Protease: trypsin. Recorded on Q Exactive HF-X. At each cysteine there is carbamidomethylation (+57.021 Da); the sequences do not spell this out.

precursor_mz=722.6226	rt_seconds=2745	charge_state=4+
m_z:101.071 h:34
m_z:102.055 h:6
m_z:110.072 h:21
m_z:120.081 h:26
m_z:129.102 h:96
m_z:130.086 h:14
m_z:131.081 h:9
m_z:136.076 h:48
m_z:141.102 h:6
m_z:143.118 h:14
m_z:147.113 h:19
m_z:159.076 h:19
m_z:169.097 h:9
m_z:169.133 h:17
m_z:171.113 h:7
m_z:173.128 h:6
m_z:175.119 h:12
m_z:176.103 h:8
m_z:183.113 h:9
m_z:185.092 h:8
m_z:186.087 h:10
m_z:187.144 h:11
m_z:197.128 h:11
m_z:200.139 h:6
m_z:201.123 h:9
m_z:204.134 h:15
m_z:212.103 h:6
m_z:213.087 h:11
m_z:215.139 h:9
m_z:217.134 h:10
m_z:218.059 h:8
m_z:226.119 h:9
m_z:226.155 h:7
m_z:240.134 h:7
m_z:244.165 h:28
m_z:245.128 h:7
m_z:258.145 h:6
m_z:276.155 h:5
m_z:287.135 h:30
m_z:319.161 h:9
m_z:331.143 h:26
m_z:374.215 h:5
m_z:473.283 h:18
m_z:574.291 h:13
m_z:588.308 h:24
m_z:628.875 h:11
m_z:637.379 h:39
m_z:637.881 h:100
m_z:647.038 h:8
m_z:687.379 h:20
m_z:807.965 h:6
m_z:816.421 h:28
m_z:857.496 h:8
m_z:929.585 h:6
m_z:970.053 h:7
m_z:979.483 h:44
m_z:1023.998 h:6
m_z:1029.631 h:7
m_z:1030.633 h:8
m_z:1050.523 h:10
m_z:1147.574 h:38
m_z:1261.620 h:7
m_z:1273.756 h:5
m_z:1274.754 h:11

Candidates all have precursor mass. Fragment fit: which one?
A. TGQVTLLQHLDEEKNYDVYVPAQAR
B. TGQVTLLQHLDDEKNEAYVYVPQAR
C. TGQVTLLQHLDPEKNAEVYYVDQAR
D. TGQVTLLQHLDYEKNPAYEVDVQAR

D, namely TGQVTLLQHLDYEKNPAYEVDVQAR. Ion types: b and y; matched: 5 for A, 5 for B, 7 for C and 14 for D.

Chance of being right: 99%
Ion assignments: {"imm Q": 101.071, "imm E": 102.055, "imm H": 110.072, "a2": 131.081, "imm Y": 136.076, "b2": 159.076, "y1": 175.119, "b3": 287.135, "y3": 374.215, "y4": 473.283, "y10^2": 574.291, "y5": 588.308, "y6": 687.379, "y7": 816.421, "y8": 979.483, "y17^2": 1023.998, "y9": 1050.523, "y10": 1147.574, "y11": 1261.620}